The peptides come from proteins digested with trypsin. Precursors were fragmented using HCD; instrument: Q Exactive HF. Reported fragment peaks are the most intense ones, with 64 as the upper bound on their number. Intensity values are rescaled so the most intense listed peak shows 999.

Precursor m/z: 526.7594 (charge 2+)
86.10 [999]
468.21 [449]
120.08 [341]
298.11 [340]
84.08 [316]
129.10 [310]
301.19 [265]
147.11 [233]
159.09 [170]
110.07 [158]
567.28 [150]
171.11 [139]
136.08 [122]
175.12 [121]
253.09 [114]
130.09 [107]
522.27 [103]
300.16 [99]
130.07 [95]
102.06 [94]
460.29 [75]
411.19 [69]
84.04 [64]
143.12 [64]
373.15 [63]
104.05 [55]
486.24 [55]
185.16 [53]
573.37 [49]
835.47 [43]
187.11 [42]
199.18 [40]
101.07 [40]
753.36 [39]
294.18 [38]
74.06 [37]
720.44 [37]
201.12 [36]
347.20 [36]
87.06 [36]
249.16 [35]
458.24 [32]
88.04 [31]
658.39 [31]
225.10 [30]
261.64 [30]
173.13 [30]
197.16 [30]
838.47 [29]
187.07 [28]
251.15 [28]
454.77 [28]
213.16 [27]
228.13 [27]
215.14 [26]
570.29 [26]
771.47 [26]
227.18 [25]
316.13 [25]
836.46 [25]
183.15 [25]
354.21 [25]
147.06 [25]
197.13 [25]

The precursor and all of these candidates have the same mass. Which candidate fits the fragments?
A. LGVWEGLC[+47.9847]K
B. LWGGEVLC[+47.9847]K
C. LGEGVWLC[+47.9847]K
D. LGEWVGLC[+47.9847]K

D. Matched b and y ions by option: 5 for A, 4 for B, 6 for C and 9 for D.

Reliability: probable, 90%
Fragment annotation: {"147.11": "y1+", "298.11": "y2+", "411.19": "y3+", "468.21": "y4+", "567.28": "y5+", "753.36": "y6+", "171.11": "b2+", "300.16": "b3+", "486.24": "b4+", "129.10": "y1-H2O+", "130.09": "y1-NH3+", "143.12": "a2+", "458.24": "a4+", "187.07": "int(GE)", "316.13": "int(EW)", "373.15": "int(GEW)", "84.04": "immonium E-H2O", "84.08": "immonium K-NH3", "86.10": "immonium L/I", "102.06": "immonium E", "159.09": "immonium W"}